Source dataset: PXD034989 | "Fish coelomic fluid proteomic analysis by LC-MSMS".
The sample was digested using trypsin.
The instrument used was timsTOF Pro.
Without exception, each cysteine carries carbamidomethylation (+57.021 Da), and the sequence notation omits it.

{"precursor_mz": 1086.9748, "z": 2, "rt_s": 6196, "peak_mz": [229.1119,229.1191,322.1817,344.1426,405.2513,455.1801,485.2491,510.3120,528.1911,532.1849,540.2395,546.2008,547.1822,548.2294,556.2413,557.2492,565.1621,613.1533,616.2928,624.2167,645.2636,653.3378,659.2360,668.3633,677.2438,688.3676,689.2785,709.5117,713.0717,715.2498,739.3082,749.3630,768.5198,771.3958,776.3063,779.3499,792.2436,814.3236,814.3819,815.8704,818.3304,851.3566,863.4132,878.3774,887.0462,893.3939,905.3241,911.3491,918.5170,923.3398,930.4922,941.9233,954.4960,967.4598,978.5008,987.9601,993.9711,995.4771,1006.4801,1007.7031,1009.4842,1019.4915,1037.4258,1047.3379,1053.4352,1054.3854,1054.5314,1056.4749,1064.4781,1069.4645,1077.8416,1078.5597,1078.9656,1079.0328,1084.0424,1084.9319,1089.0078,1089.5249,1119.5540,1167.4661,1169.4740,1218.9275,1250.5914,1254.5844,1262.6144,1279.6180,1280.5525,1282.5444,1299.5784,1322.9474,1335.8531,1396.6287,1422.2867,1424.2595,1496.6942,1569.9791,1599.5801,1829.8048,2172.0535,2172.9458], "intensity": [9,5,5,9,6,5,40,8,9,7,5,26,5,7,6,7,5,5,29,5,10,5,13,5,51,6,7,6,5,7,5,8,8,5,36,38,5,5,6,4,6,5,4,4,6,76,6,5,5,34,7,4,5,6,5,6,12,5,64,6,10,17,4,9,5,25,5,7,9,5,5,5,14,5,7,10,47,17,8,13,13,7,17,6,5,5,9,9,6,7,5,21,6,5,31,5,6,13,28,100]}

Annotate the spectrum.
322.1817 y2, 485.2491 y3, 616.2928 y4, 779.3499 y5, 893.3939 y6, 1006.4801 y7, 1119.5540 y8, 1250.5914 y9, 1496.6942 y11, 814.3819 y12^2, 1829.8048 y14, 229.1191 b2, 344.1426 b3, 546.2008 b5, 677.2438 b6, 776.3063 b7, 923.3398 b8, 1054.3854 b9, 1167.4661 b10, 1280.5525 b11, 528.1911 b5-18, 659.2360 b6-18, 905.3241 b8-18, 2172.9458 parent

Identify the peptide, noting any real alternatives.
1) DLDSDMVM[Oxidation]MLINYMYFR	very strong